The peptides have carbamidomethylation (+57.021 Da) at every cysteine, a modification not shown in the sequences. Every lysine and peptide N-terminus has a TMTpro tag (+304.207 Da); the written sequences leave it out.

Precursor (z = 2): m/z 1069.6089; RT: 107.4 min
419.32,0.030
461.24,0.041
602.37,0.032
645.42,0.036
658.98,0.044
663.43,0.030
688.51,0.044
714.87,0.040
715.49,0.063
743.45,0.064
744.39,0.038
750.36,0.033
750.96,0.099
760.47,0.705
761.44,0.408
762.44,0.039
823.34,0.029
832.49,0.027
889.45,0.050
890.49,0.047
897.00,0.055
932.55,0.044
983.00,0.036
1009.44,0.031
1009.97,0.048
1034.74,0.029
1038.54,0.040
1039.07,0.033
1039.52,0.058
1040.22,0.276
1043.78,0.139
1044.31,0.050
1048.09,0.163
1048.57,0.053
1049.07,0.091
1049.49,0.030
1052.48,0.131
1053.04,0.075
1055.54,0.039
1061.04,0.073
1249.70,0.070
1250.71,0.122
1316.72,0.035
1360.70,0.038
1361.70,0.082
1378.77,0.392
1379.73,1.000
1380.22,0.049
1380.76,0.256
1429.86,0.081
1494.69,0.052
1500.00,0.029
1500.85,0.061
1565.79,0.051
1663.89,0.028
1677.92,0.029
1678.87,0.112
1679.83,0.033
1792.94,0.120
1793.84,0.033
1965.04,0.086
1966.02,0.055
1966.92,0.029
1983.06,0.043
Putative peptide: RLADELVTLLAYEATR
Probability correct: 99%
Modified residues: only the fixed ones | Molecular formula: C89[13C]7H161N23[15N]2O29 | Precursor error: -1.6 ppm | Share of listed intensity explained: 34% | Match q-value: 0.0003 | Species: Streptomyces formicae | Precursor neutral mass: 2137.203 Da
Ion assignments: {"461.24": "b1", "645.42": "b3", "743.45": "b4-NH3", "744.39": "b4-NH3 M+1", "750.96": "b11++", "760.47": "b4", "761.44": "b4 M+1", "823.34": "y7", "889.45": "b5", "1249.70": "y11", "1360.70": "y12-H2O", "1361.70": "y12-NH3", "1378.77": "y12", "1500.00": "b11", "1677.92": "y15"}

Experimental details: The sample derives from Streptomyces formicae. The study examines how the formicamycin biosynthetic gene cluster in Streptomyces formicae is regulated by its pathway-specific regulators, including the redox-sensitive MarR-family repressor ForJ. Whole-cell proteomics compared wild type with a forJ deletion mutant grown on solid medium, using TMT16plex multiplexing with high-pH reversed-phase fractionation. The sample: material: whole-cell biomass; medium: SFM agar; time: 5 days growth. The digestion used trypsin. Fragment spectra were generated by CID and measured on Orbitrap Eclipse. Expect fragment mass errors of up to 0.5 m/z.